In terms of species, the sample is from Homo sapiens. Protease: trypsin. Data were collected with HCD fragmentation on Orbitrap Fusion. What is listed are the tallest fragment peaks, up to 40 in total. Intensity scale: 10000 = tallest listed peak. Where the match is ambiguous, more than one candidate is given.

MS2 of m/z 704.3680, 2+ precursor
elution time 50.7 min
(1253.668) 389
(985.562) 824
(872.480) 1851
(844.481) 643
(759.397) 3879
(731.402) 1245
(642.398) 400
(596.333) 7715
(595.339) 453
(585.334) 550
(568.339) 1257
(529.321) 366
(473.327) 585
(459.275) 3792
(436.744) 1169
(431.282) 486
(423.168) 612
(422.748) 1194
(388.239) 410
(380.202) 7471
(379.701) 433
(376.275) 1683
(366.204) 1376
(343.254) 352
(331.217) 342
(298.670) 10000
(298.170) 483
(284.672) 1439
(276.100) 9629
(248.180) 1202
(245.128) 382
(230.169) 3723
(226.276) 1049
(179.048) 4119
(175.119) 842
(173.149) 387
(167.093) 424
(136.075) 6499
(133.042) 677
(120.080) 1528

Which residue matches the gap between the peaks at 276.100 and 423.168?
That is a gap of 147.068, so it matches phenylalanine (F) (residue mass 147.068).

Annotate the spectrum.
120.080: immonium F | 133.042: immonium C(cam) | 136.075: immonium Y | 179.048: y1 | 230.169: intact tag | 245.128: int(FP) | 276.100: y2 | 331.217: b1 | 380.202: b5(2+) | 388.239: b2 | 423.168: y3 | 431.282: a3 | 436.744: b6(2+) | 459.275: b3 | 568.339: a4 | 596.333: b4 | 731.402: a5 | 759.397: b5 | 844.481: a6 | 872.480: b6 | 985.562: b7

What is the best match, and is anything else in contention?
(tmt)-TGAHYILFPC(cam)
Estimated confidence: 99%

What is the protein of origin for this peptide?
Protein FAM234A (FAM234A, Q9H0X4), residues 271 to 280.

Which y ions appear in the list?
y1, y2 and y3.